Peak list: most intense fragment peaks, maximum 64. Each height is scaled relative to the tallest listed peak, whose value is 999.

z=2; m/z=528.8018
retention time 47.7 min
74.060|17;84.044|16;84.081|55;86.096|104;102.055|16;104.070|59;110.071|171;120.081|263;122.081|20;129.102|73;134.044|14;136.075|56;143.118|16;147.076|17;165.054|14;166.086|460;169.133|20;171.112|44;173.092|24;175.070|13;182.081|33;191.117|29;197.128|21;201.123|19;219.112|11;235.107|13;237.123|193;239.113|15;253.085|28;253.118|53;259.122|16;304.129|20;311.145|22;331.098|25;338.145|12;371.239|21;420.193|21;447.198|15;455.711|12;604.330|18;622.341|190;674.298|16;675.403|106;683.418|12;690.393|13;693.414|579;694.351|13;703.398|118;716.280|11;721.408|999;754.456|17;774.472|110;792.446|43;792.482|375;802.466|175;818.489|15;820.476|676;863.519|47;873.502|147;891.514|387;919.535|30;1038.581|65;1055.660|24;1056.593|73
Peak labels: y1 +F = 166.086, y2 +A = 237.123, y7 = 818.489, y8 +T = 919.535, b2 +HT = 239.113, b5 +RLN = 622.341, b6 +V = 721.408, b7 +V = 820.476, b8 +A = 891.514, y2-H2O = 219.112, b5-H2O = 604.330, b6-H2O = 703.398, b7-H2O = 802.466, b8-H2O = 873.502, a6 = 693.414, a7 = 792.482, a8 = 863.519, p = 1056.593, internal-VA-CO = 143.118, internal-VA = 171.112, internal-TRL = 371.239, imm. T = 74.060, imm. L/I = 86.096, imm. H = 110.071, imm. F = 120.081
Match: HTRLNVVAF (99%)
Calculated monoisotopic mass: 1055.5876 Da
Mass error: +1.4 ppm
Share of listed intensity explained: 82%
Bonds covered: 6 of 8
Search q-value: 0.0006
From protein: Nuclear RNA export factor 1 (NXF1, Q9UBU9)
Neutral mass: 1055.589 Da

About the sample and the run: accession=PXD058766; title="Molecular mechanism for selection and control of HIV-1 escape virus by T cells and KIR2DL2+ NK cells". Species listed for the study: Homo sapiens and Human immunodeficiency virus 1. HLA class I-peptide complexes immunoprecipitated with W6/32 from infected cells, acid-eluted, RP-HPLC pre-fractionated into odd/even pools; nanoLC C18 60 min gradient, Q Exactive HF-X DDA, HCD. Sample details: strain: CD4.221-C*12:02; material: B lymphoblastoid cells; treatment: HIV-1 NL4-3 infection; genotype: virus wild type; time: 3 days post infection; extract: HLA class I peptides (W6/32 immunoprecipitation); fraction: odd fraction pool. Digestion enzyme: none used.